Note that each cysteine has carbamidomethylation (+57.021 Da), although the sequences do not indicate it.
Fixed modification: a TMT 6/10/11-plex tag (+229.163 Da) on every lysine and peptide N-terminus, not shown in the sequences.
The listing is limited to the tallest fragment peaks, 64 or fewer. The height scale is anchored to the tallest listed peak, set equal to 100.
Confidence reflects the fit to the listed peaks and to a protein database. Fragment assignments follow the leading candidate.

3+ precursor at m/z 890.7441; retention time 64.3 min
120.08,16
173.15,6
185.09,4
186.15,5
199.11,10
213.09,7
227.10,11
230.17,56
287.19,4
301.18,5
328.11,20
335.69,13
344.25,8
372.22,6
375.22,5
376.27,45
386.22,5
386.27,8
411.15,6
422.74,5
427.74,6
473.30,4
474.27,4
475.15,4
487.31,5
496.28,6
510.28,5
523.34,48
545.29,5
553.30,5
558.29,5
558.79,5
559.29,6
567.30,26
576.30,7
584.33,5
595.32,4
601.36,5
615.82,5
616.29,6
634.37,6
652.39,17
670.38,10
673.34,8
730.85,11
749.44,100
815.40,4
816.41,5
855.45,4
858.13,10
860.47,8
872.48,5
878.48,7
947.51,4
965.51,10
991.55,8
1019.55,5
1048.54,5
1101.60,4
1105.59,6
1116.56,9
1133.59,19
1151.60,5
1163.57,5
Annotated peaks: y(1) at 376.27, y(2) at 523.34, y(3) at 652.39, y(4) at 749.44, y(4)++ at 375.22, y(5) at 878.48, y(6) at 965.51, b(1) at 386.27, b(2) at 473.30, b(3) at 601.36, b(3)++ at 301.18, b(8)++ at 616.29, y(3)-H2O at 634.37, y(5)-H2O at 860.47, y(7)-CH4SO at 1048.54, y(8)-CH4SO at 1163.57, b(3)-NH3 at 584.33, b(4)-H3PO4 at 670.38, b(4)-H3PO4++ at 335.69, b(5)-H3PO4++ at 386.22, b(6)-H3PO4 at 872.48, b(7)-H3PO4 at 1019.55, b(7)-H3PO4++ at 510.28, b(8)-H3PO4 at 1133.59, b(8)-H3PO4++ at 567.30, b(9)-H3PO4++ at 615.82, b(10)-H3PO4++ at 673.34, b(11)-H3PO4++ at 730.85, PD-CO internal at 185.09, EP-CO internal at 199.11, PD internal at 213.09, EP internal at 227.10, PDD internal at 328.11, PDDM[Oxidation] internal at 475.15, imm. F at 120.08, cleaved tag at 230.17
Best hit: RSQS[Phospho]TTFNPDDM[Oxidation]SEPEFK
Confidence: almost certain, 98%
Lower-ranked matches: none found
Modified residues: phosphorylation on S4 and oxidation on M12 | Elemental formula: C105[13C]8H175N26[15N]2O42PS | Theoretical neutral mass: 2669.2086 Da | Precursor error: +0.7 ppm | Protein's organism: Homo sapiens | Residues the ladder does not order: S4-N8, P9-M12

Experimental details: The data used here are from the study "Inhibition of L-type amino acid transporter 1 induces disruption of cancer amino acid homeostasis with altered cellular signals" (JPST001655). The biological source of the sample is Homo sapiens. Experimental condition: material: biliary tract cancer cells; strain: KKU-100; time: 15 min; extract: Fe(III)-IMAC phosphopeptide enrichment. Proteins were proteolysed with trypsin. For these measurements the instrument was Q Exactive.